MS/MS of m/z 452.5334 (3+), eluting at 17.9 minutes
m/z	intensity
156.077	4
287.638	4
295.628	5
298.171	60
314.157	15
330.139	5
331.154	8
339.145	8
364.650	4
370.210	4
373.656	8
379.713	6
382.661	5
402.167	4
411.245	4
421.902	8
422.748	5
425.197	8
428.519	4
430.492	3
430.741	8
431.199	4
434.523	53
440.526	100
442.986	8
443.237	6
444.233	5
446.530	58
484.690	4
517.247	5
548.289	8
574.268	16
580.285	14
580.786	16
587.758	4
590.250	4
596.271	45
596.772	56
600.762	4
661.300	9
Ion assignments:
- y1+, 156.08
- y5++, 287.64
- b5-H2O++, 295.63
- y6++, 331.15
- b6-H2O++, 339.15
- y3+, 370.21
- b7-H2O++, 382.66
- prec-CH4SO+++, 431.20
- prec-H2O+++, 446.53
- b9-H2O++, 484.69
- y4+, 517.25
- y5+, 574.27
- b5-H2O+, 590.25
- b11++, 600.76
- y6+, 661.30
Call: EHHFGSSGM[+15.9949]TLH
Est. probability: 75%

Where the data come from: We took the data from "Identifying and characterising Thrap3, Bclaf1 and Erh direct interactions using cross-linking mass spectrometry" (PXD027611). The sample was obtained from Mus musculus. Protein digestion was performed with trypsin. Instrument: Orbitrap Fusion Lumos (fragmentation by CID).